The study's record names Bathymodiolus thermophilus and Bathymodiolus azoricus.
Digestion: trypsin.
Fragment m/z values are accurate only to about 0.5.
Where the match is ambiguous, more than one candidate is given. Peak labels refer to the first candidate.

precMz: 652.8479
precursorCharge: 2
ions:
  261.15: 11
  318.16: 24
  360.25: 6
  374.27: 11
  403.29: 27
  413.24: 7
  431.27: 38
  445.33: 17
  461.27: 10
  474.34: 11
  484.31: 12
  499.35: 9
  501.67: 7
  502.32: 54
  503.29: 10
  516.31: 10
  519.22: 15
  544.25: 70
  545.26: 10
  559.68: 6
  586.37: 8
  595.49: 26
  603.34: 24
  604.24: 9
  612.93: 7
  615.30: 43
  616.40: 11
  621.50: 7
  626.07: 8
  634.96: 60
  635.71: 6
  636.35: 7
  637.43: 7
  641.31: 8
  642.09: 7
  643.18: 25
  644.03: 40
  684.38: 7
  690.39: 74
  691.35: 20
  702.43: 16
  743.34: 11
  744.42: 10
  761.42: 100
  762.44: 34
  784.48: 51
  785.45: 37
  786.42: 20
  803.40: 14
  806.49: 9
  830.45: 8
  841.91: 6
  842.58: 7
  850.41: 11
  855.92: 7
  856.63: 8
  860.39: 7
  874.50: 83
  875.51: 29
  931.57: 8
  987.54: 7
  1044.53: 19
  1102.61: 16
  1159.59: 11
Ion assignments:
ion	m/z
y_2 +NK	261.15
y_3 +L	374.27
y_4 +A	445.33
y_5 +G	502.32
y_6 +T	603.34
y_7 +S	690.39
y_8 +A	761.42
y_9 +I	874.50
y_10 +I	987.54
y_11 +D	1102.61
b_3 +MAD	318.16
b_4 +I	431.27
b_5 +I	544.25
b_6 +A	615.30
b_7 +S	702.43
b_8 +T	803.40
b_9 +G	860.39
b_10 +A	931.57
b_11 +L	1044.53
y_5-H2O	484.31
y_6-NH3	586.37
y_9-H2O	856.63
b_4-H2O	413.24
b_7-H2O	684.38
a_4	403.29
a_5	516.31
parent-H2O^2	644.03
y_5+i	503.29
b_5+i	545.26
y_6+i	604.24
b_6+i	616.40
y_7+i	691.35
y_8+i	762.44
y_9+i	875.51
Possible sequences:
- MADIIASTGALNK (99%)
Mods: none
Elemental formula: C55H97N15O19S
Theoretical neutral mass: 1303.6806 Da
Cleavages seen: 10 of 12
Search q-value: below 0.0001
Residues the ladder does not order: M1-A2, N12-K13